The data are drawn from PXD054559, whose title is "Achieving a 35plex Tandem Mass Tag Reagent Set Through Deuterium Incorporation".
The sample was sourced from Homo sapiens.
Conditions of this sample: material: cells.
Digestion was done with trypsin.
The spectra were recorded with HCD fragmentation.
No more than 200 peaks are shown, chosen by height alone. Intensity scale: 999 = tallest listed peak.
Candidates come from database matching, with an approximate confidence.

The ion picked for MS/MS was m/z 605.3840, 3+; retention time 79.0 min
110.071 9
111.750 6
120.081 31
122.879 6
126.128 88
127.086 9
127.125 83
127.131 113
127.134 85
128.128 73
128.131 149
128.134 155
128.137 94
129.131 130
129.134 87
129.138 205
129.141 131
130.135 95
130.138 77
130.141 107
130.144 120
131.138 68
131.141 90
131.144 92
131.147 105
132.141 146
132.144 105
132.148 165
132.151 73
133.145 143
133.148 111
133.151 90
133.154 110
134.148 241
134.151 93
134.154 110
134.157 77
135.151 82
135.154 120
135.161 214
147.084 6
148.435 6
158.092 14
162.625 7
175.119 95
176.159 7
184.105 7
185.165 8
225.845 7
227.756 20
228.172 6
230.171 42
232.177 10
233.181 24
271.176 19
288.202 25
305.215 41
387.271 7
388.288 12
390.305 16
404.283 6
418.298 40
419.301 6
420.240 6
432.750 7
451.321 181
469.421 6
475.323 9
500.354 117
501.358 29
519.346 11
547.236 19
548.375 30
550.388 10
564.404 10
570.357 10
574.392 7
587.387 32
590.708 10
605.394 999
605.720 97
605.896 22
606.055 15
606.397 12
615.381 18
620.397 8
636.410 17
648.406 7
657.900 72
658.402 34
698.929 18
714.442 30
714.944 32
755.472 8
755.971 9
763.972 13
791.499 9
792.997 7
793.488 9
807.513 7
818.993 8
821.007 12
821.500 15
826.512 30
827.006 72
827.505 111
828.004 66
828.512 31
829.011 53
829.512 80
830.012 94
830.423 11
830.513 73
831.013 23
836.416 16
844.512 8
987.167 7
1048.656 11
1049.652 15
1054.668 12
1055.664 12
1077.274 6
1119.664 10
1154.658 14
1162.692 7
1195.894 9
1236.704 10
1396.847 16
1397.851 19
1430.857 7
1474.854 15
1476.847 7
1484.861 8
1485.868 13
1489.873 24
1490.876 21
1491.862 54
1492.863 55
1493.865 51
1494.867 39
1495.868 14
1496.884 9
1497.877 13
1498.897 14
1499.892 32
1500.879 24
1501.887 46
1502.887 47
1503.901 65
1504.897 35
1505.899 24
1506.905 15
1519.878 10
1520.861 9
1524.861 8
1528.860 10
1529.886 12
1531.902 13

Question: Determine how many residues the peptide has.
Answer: Length: 10 residues.

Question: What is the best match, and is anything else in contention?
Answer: [TMTpro]-ITTFK[TMTpro]DLVIR - very strong, 99%

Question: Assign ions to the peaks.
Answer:
120.081: imm. F
126.128: reporter ion
127.125: reporter ion
127.131: reporter ion
127.134: reporter ion
128.128: reporter ion
128.131: reporter ion
128.134: reporter ion
128.137: reporter ion
129.131: reporter ion
129.134: reporter ion
129.138: reporter ion
129.141: reporter ion
130.135: reporter ion
130.138: reporter ion
130.141: reporter ion
130.144: reporter ion
131.138: reporter ion
131.141: reporter ion
131.144: reporter ion
131.147: reporter ion
132.141: reporter ion
132.144: reporter ion
132.148: reporter ion
132.151: reporter ion
133.145: reporter ion
133.148: reporter ion
133.151: reporter ion
133.154: reporter ion
134.148: reporter ion
134.151: reporter ion
134.154: reporter ion
134.157: reporter ion
135.151: reporter ion
135.154: reporter ion
135.161: reporter ion
158.092: y1-NH3
175.119: y1
271.176: y2-NH3
288.202: y2
305.215: whole tag
387.271: y3
390.305: a1
418.298: b1
419.301: b1 iso1
500.354: y4
501.358: y4 iso1
519.346: b2
615.381: y5
620.397: b3
648.406: y8 2+
657.900: b6 2+
658.402: b6 2+ iso1
698.929: y9 2+
714.442: b7 2+
714.944: b7 2+ iso1
763.972: b8 2+
1396.847: y9
1397.851: y9 iso1